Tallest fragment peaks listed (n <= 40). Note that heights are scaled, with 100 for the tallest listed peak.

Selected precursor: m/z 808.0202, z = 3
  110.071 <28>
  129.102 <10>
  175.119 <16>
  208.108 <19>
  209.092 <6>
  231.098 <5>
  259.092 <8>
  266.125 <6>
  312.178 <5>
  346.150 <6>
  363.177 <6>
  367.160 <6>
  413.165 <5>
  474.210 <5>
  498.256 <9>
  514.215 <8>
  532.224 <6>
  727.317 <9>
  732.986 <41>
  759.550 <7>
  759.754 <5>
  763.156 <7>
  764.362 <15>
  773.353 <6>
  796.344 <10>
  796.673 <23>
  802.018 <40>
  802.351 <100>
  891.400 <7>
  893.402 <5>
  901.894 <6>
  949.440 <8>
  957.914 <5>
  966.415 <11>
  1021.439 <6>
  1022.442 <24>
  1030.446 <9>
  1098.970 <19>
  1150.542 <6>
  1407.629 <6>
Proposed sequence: QPHQEEEHEQKEEHEWHR [99%]
Modifications: none; Theoretical neutral mass: 2421.0482 Da; Error: -3.9 ppm; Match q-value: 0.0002; Observed mass: 2421.039 Da; Stretches of unproven order: Q1-P2, E6-H8, E9-Q10, H14-E15
Peak identities: parent-NH3^3+ (802.351), y16^3+ (732.986), parent-H2O^3+ (802.018), imm. H (110.071), y7 (1022.442), y16^2+ (1098.970), b2-H2O (208.108), y1 (175.119), y5 (764.362), y14^2+ (966.415), y15^2+ (1030.446), y3 (498.256), int(EE) (259.092), b3-NH3 (346.150), b3 (363.177), y13^2+ (901.894), b2-NH3 (209.092), y10 (1407.629), y15-H2O^2+ (1021.439), int(HQ) (266.125), y8 (1150.542), y6 (893.402), y2 (312.178), int(EE-CO) (231.098), b4-NH3 (474.210)

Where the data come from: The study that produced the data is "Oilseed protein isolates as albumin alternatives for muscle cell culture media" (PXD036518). Experimental condition: organism: Glycine max; material: soybean protein isolate; extract: alkaline extraction, acid precipitation, soluble at pH 7.2, ultrafiltration 3 kDa. Digested with trypsin. These are HCD spectra acquired on Orbitrap Exploris 480.